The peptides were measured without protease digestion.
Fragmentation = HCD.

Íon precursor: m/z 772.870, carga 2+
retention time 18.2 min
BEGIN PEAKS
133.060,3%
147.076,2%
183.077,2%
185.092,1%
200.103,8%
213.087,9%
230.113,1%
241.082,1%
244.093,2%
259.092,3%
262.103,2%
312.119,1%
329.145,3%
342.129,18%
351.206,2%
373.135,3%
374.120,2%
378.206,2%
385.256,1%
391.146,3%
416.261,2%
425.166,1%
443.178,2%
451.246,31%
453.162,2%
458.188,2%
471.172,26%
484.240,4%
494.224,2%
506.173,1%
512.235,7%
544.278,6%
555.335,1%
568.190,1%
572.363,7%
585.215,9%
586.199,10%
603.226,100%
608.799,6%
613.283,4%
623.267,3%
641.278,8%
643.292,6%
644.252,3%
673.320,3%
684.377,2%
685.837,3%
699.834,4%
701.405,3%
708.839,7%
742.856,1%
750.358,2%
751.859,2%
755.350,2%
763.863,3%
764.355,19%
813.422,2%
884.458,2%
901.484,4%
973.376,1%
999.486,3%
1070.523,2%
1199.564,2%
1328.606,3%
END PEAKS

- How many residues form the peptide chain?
  Its length is 13 residues.

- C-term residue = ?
  Glutamine, i.e. Q.

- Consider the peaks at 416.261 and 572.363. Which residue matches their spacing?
  They sit 156.102 apart, and that matches arginine (R) (residue mass 156.101).

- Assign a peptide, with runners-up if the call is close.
  1. AQEEADAEERRLQ 99%

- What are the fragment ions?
  y1 (147.076) | b2-NH3 (183.077) | b2 (200.103) | b3-NH3 (312.119) | b3 (329.145) | y3 (416.261) | y7 2+ (451.246) | b4 (458.188) | y9 2+ (544.278) | y4-NH3 (555.335) | y4 (572.363) | y10 2+ (608.799) | b11 2+ (643.292) | b6 (644.252) | y11 2+ (673.320) | y5-NH3 (684.377) | b12 2+ (699.834) | y5 (701.405) | parent-H2O 2+ (763.863) | parent-NH3 2+ (764.355) | y6-NH3 (813.422) | y7-NH3 (884.458) | y7 (901.484) | b9 (973.376) | y8-NH3 (999.486) | y9-NH3 (1070.523) | y10-NH3 (1199.564) | y11-NH3 (1328.606)

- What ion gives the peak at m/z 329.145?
  m/z 329.145 represents b3, namely the first 3 residues (AQE), charge 1+.